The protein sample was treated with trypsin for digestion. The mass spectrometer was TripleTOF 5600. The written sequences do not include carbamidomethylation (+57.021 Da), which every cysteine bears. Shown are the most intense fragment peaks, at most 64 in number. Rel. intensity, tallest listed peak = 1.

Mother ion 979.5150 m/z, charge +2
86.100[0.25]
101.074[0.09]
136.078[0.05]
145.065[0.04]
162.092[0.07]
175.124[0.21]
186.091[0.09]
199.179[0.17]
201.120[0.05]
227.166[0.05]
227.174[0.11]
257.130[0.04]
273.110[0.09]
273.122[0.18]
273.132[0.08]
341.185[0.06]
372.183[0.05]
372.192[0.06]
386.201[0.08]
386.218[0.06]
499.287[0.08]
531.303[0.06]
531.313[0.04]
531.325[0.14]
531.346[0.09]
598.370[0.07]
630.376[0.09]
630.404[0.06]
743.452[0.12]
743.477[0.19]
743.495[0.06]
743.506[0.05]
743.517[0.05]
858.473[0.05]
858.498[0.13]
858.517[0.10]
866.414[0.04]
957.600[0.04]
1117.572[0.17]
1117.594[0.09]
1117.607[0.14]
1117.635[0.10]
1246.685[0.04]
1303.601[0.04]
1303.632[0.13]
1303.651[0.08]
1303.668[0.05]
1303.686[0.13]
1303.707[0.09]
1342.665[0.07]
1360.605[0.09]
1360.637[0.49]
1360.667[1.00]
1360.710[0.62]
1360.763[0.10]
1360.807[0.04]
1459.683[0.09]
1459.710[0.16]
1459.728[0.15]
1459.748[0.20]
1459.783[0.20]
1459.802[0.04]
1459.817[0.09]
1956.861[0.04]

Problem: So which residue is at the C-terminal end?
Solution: R (arginine).

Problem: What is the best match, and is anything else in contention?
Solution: LLSGQVGGECVDLVSGLVR [confident, 99%]

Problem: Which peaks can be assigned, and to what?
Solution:
mz,ion
199.179,a2
227.174,b2
386.201,internal-LSGQ
499.287,b5
531.325,y5
630.404,y6
743.477,y7
858.498,y8
1117.607,y10
1303.668,y12
1342.665,y13-H2O
1360.710,y13
1459.748,y14

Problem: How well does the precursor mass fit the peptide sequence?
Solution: The theoretical value, m/z 979.5224, yields a relative error of -7.6 ppm.

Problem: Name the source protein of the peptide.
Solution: ATP synthase subunit delta (atpH, A0ABN8UT78), residues 68 to 86.